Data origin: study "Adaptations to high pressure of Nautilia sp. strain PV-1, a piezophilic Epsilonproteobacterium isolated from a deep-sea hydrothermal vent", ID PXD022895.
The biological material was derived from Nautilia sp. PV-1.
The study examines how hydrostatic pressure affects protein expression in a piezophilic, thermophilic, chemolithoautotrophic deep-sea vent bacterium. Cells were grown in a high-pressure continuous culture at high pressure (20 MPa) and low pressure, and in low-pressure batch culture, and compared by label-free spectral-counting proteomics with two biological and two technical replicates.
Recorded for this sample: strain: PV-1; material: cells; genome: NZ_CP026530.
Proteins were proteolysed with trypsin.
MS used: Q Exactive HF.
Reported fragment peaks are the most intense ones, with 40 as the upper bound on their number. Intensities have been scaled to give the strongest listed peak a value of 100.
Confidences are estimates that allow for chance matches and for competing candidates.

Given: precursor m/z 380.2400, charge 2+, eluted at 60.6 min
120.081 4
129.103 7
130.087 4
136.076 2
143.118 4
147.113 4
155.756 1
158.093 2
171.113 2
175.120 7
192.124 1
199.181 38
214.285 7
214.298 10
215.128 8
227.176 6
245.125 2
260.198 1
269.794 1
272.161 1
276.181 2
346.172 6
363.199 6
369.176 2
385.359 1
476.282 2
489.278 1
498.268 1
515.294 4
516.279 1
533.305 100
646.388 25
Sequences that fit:
* IIGLTSR - 0.99
Mods: none
Chemical formula: C33H62N10O10
Calculated mass: 758.4650 Da
Share of listed intensity explained: 78%
Cleavages seen: 5 of 6
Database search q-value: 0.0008
Neutral mass: 758.465 Da
Interpreted peaks: {"int(IG-CO)": 143.118, "y1-NH3": 158.093, "int(IG)": 171.113, "y1": 175.120, "a2": 199.181, "b2": 227.176, "y2-NH3": 245.125, "int(GLT)": 272.161, "y3-NH3": 346.172, "y3": 363.199, "y4": 476.282, "y5-H2O": 515.294, "y5-NH3": 516.279, "y5": 533.305, "y6": 646.388}